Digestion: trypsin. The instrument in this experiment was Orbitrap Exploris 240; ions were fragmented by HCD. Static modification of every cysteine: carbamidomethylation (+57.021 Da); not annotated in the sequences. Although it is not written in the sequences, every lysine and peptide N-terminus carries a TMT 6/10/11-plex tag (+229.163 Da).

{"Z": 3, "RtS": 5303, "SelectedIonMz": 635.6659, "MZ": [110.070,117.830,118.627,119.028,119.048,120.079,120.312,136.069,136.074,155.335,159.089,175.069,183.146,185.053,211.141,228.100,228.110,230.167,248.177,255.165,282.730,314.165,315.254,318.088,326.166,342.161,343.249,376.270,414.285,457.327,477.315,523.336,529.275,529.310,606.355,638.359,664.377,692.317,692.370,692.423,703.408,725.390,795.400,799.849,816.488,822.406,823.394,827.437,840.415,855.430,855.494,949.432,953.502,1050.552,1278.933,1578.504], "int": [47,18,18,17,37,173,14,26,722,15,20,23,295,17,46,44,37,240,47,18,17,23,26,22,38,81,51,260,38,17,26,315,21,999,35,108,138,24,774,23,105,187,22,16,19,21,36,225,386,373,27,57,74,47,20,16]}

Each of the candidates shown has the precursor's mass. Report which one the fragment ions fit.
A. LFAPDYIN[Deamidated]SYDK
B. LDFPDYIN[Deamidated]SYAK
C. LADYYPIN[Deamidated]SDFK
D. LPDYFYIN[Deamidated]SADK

C, that is, LADYYPIN[Deamidated]SDFK.

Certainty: firm
Fragment assignments:
120.079,immonium F
136.074,immonium Y
183.146,internal PI-CO
211.141,internal PI
230.167,tag ion
315.254,a1
318.088,internal N[Deamidated]SD
326.166,internal PIN[Deamidated]
343.249,b1
376.270,y1
414.285,b2
523.336,y2
529.310,b3
638.359,y3
664.377,a4
692.370,b4
725.390,y4
822.406,y5-H2O
823.394,y5-NH3
827.437,a5
840.415,y5
855.430,b5
953.502,y6
1050.552,y7